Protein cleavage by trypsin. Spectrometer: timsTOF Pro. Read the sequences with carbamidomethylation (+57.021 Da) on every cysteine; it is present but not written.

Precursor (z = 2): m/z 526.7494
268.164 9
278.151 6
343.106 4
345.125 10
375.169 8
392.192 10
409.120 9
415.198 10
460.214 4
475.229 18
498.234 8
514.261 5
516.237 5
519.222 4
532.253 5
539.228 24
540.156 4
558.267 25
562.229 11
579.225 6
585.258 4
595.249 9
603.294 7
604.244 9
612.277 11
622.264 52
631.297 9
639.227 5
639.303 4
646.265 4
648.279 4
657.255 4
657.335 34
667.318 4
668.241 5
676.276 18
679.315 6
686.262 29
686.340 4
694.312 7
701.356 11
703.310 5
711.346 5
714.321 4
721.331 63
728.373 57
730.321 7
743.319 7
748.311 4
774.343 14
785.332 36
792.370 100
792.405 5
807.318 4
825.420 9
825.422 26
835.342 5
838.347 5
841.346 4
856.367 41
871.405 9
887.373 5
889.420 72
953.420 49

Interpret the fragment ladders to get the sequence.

Given a precursor m/z of 526.7494 and a charge of 2+, the neutral mass equals 1051.484 Da.

y series | from C-terminus | start H2O + H+ (19.018):
y2 278.151: +259.133 = a gap (could be K + M, in either order)
y3 392.192: +114.041 = N
y4 539.228: +147.036 = M(+15.99)
y5 686.262: +147.034 = M(+15.99)
y6 785.332: +99.070 = V
y7 856.367: +71.035 = A
y8 953.420: +97.053 = P
From the last y ion to the whole peptide (MH+): 99.07 = V

Here is the b series, read from the N-terminus and starting from a proton (1.007):
b(n) 268.164: +267.157 = a stretch of undetermined residues
b(n) 514.261: +246.097 = a gap (could be M(+15.99) + V, in either order)

So far the sequence reads VPAVM[Oxidation]M[Oxidation]N<259.133>, with masses in place of the unread parts.

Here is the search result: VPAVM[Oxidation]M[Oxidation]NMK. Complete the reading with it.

Gap 259.133 -> MK (259.135)
Peptide mass: 1051.486 Da (calculated).

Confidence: 98%
Annotation: 278.151 -> y_2; 392.192 -> y_3; 539.228 -> y_4; 686.262 -> y_5; 785.332 -> y_6; 856.367 -> y_7; 953.420 -> y_8; 268.164 -> b_3; 514.261 -> b_5; 375.169 -> y_3-NH3; 475.229 -> y_4-CH4SO; 622.264 -> y_5-CH4SO; 721.331 -> y_6-CH4SO; 792.370 -> y_7-CH4SO; 889.420 -> y_8-CH4SO; 711.346 -> b_7-CH4SO; 409.120 -> int. M[Oxidation]M[Oxidation]N; 415.198 -> int. PAVM[Oxidation]; 540.156 -> int. M[Oxidation]M[Oxidation]NM; 562.229 -> int. PAVM[Oxidation]M[Oxidation]; 676.276 -> int. PAVM[Oxidation]M[Oxidation]N